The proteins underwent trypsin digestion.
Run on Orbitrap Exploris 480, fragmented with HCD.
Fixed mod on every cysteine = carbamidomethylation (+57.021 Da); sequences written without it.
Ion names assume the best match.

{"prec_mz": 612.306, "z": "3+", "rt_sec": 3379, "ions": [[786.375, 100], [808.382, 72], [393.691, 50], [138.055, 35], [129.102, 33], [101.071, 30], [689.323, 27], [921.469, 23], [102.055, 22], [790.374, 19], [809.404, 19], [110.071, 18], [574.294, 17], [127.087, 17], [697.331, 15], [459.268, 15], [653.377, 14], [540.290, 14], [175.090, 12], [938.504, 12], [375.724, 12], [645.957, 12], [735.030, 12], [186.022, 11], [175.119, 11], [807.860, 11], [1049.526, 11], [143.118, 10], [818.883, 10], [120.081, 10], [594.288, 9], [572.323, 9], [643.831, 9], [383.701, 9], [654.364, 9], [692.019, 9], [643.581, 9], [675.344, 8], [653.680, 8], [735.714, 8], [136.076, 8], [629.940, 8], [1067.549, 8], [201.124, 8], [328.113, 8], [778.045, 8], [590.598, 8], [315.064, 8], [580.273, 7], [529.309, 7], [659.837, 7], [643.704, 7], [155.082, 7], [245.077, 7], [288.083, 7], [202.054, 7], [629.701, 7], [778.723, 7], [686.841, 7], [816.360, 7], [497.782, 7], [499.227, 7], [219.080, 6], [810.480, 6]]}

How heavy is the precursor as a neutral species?
Computed: 1833.896 Da. Method: (m/z − 1.00728) × 3.

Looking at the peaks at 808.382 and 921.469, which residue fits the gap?
They sit 113.087 apart, and that matches leucine or isoleucine (L/I) (residue mass 113.084).

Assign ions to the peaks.
175.119 is y1; 459.268 is y5; 574.294 is y6; 689.323 is y7; 786.375 is y8; 393.691 is y8²⁺; 594.288 is b5; 808.382 is b7; 921.469 is b8; 1049.526 is b9; 675.344 is b6-H2O; 790.374 is b7-H2O; 102.055 is a1; 201.124 is a2; 328.113 is int. PDD; 101.071 is immonium Q; 110.071 is immonium H

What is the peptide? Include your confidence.
EVIHDVDIQPDDAAAAR (prob. 0.99)
Another precursor seems to contribute: AM(+15.99)DGDMEEEGVLHVER (3+, m/z 611.60): 219.080 is b2; 540.290 is y4; 653.377 is y5; 938.504 is y8; 1067.549 is y9